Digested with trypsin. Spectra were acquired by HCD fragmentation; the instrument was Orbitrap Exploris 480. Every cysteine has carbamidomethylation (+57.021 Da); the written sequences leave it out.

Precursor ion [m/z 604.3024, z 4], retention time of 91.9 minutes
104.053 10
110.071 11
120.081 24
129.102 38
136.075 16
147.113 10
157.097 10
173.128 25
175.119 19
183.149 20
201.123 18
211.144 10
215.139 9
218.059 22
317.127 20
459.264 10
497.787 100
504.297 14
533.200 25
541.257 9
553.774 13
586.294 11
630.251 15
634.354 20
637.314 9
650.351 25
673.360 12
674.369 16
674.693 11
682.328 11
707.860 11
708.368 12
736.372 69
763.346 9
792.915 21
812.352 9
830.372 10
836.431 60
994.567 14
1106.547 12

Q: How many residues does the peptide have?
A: Length: 23 residues.

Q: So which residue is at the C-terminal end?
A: Arginine, written R.

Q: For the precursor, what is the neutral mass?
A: 2413.180 Da, found by subtracting 1.00728 from the m/z and multiplying the difference by 4.

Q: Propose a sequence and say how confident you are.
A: CGVTDPLSLGDYEAHGGLAGLRR 99%

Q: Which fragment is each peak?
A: 175.119 (y1), 504.297 (y10(2+)), 650.351 (y12(2+)), 707.860 (y13(2+)), 736.372 (y14(2+)), 792.915 (y15(2+)), 836.431 (y16(2+)), 218.059 (b2), 317.127 (b3), 533.200 (b5), 630.251 (b6), 830.372 (b8), 812.352 (b8-H2O), 129.102 (internal GV-CO), 157.097 (internal GV), 173.128 (internal VT-CO), 183.149 (internal PL-CO), 201.123 (internal VT), 211.144 (internal PL), 110.071 (Imm-H), 136.075 (Imm-Y), 708.368 (y13(2+)+i)

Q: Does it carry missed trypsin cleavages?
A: 1 missed, following R22.